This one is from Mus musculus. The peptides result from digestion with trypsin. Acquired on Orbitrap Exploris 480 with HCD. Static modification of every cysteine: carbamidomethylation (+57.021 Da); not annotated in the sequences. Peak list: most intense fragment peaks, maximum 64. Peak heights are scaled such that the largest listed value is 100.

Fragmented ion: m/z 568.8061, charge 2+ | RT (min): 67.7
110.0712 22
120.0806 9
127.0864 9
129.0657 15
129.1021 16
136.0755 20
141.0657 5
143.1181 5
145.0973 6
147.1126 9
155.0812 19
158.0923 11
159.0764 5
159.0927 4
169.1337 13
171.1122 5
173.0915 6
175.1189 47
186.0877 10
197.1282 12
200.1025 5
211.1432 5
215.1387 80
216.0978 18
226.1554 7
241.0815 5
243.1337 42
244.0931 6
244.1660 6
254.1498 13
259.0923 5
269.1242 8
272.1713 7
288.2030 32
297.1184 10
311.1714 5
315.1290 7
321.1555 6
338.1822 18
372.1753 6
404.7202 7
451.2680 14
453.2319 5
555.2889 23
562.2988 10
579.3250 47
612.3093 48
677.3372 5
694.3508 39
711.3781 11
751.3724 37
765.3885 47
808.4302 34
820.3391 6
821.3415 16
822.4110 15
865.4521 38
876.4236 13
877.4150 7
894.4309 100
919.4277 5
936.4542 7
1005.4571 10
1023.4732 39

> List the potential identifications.
1) GTIGPVGPPGER [0.99]

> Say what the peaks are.
141.0657 (b2-H2O); 158.0923 (y1-NH3); 159.0764 (b2); 175.1189 (y1); 244.1660 (a3); 254.1498 (b3-H2O); 311.1714 (b4-H2O); 404.7202 (y8++); 555.2889 (y5); 612.3093 (y6); 694.3508 (y7-NH3); 711.3781 (y7); 808.4302 (y8); 865.4521 (y9)

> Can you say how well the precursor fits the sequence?
Referenced to the computed m/z of 568.8066, the error is -0.8 ppm.

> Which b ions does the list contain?
b2.

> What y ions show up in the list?
y1, y5, y6, y7, y8 and y9.

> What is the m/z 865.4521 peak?
What appears at m/z 865.4521 is y9, namely the last 9 residues (GPVGPPGER), charge 1+.